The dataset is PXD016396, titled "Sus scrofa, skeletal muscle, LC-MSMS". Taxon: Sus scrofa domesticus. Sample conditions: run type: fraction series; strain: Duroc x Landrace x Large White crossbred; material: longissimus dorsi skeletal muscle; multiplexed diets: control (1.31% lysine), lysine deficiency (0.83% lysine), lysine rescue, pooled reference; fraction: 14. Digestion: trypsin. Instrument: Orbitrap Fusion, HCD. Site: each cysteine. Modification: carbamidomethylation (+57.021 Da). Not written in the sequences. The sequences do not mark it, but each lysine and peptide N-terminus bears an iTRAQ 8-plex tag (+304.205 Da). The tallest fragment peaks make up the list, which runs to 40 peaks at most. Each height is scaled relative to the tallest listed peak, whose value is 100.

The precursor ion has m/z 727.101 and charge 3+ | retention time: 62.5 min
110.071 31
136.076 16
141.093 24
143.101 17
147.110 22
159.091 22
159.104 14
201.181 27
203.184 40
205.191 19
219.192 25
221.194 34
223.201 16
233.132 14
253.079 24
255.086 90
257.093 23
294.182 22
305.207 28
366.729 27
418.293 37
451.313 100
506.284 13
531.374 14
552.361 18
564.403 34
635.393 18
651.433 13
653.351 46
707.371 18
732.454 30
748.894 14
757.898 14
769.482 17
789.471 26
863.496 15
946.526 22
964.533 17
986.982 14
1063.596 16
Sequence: NSFPITVITLGPPSK
Confidence: confident, 99%
Also possible: -
Mods: only the fixed ones | Calculated mass: 2178.2874 Da | Bonds covered: 9 of 14 | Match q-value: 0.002 | Order not shown by the fragments: N1-S2, P4-I5, I8-L10, P13-S14
Explained peaks: y1 at 451.313, y3 at 635.393, y4 at 732.454, y4^2 at 366.729, y5 at 789.471, b2 at 506.284, b3 at 653.351, b5 at 863.496, b6 at 964.533, b7 at 1063.596, b6-H2O at 946.526